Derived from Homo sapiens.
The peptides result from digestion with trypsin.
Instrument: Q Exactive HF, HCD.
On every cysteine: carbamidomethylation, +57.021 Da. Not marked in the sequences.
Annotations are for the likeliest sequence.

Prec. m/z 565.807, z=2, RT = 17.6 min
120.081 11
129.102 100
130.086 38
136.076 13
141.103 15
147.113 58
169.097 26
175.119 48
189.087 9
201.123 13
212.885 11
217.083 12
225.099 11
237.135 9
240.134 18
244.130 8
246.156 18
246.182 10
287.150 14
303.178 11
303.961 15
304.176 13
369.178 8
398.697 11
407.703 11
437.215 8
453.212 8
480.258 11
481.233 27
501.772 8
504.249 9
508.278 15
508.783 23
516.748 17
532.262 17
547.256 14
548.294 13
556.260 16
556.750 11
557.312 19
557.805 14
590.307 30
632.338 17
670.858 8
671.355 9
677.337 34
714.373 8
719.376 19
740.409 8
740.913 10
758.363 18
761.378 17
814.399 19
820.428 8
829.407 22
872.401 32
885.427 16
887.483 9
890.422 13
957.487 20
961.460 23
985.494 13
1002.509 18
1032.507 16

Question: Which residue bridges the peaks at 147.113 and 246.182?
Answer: The spacing comes out at 99.069. That corresponds to valine (V), residue mass 99.068.

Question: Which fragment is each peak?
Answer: 147.113 = y1; 246.182 = y2; 887.483 = y8; 1002.509 = y9; 244.130 = b2; 814.399 = b7; 407.703 = b7^2; 885.427 = b8; 129.102 = y1-H2O; 130.086 = y1-NH3; 985.494 = y9-NH3; 398.697 = b7-H2O^2

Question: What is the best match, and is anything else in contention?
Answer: KDQEALEAVK [99%]